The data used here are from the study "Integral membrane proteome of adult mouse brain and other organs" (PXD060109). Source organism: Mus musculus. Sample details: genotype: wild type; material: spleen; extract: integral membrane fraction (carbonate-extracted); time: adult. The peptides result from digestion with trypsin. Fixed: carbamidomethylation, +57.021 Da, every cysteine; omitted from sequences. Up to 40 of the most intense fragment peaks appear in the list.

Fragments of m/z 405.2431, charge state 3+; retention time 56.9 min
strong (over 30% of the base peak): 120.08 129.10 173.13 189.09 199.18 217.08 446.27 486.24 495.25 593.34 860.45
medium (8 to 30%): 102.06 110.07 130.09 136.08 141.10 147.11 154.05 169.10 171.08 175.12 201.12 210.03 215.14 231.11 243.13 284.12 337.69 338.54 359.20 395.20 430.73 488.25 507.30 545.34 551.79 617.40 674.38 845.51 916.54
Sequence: TVPADITQIKK
Probability: 99%
Modifications: none | Elemental formula: C54H96N14O17 | Calculated mass: 1212.7078 Da | Precursor error: -0.3 ppm | Protein's organism: Mus musculus | Measured neutral mass: 1212.707 Da
Peak labels: 173.13 (a2) | 129.10 (y1-18) | 147.11 (y1) | 130.09 (y1-17) | 507.30 (y9^2) | 201.12 (b2) | 845.51 (y7) | 916.54 (y8) | 284.12 (int. PAD) | 617.40 (y5) | 338.54 (y9^3)